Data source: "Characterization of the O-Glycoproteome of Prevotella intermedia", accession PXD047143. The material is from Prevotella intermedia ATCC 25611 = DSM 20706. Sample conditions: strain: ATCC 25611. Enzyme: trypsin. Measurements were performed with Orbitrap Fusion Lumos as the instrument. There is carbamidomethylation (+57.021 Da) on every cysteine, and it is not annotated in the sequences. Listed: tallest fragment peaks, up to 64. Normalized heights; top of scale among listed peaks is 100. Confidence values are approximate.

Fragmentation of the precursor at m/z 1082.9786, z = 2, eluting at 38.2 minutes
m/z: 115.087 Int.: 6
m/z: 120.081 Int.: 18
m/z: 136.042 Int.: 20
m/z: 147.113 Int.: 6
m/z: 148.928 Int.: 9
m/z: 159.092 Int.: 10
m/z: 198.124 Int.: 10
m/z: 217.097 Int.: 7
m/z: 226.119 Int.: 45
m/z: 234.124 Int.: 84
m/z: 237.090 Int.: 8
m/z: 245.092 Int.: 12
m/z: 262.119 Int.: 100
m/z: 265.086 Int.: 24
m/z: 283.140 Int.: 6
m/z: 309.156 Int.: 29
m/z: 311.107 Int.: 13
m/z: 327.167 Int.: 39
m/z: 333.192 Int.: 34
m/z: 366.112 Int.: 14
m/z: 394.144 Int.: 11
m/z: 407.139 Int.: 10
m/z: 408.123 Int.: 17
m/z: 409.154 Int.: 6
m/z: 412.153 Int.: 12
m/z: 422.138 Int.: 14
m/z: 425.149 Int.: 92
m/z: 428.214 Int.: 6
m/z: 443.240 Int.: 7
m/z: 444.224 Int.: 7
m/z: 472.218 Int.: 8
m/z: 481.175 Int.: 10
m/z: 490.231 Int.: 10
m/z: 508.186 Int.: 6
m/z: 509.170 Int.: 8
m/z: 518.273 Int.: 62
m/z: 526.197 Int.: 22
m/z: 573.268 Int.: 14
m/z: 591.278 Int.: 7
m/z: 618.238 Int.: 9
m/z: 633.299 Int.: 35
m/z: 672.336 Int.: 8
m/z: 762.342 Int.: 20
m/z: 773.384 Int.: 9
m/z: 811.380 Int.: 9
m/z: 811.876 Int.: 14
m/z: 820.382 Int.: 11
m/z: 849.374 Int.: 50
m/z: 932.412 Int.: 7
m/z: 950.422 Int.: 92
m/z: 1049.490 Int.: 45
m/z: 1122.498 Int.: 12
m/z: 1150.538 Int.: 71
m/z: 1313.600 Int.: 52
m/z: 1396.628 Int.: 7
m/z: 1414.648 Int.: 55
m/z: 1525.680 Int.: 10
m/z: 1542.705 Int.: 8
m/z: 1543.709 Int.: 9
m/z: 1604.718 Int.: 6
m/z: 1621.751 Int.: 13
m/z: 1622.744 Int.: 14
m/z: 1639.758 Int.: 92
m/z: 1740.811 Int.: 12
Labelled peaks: 147.113 y1 +K, 333.192 y2 +W, 518.273 y4 +GQ, 633.299 y5 +D, 762.342 y6 +E, 849.374 y7 +S, 950.422 y8 +T, 1049.490 y9 +V, 1150.538 y10 +T, 1313.600 y11 +Y, 1414.648 y12 +T, 1542.705 y13 +Q, 1639.758 y14 +P, 820.382 y14²⁺, 1740.811 y15 +T, 262.119 b2 +NF, 425.149 b3 +M(diox), 526.197 b4 +T, 443.240 y3-H2O, 444.224 y3-NH3, 932.412 y8-H2O, 1396.628 y12-H2O, 1525.680 y13-NH3, 1621.751 y14-H2O, 1622.744 y14-NH3, 811.380 y14-H2O²⁺, 811.876 y14-NH3²⁺, 245.092 b2-NH3, 407.139 b3-H2O, 408.123 b3-NH3, 508.186 b4-H2O, 509.170 b4-NH3, 234.124 a2, 198.124 internal-PQ-CO, 226.119 internal-PQ, 237.090 internal-M(diox)T-CO, 265.086 internal-M(diox)T, 309.156 internal-TPQ-H2O, 311.107 internal-FM(diox), 327.167 internal-TPQ, 394.144 internal-FM(diox)T-H2O, 412.153 internal-FM(diox)T, 428.214 internal-TPQT, 490.231 internal-PQTY, 591.278 internal-PQTYT, 120.081 immonium F, 159.092 immonium W, 1543.709 y13+i
Best hit: NFM(diox)TPQTYTVTSEDGQWK
Confidence: 90%
PTMs: dioxidation on M3
Formula: C94H137N23O34S
Calculated mass: 2163.9419 Da
Share of listed intensity explained: 89%
Backbone bonds with an ion: 15 of 17
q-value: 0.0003
Order not shown by the fragments: N1-F2, G15-Q16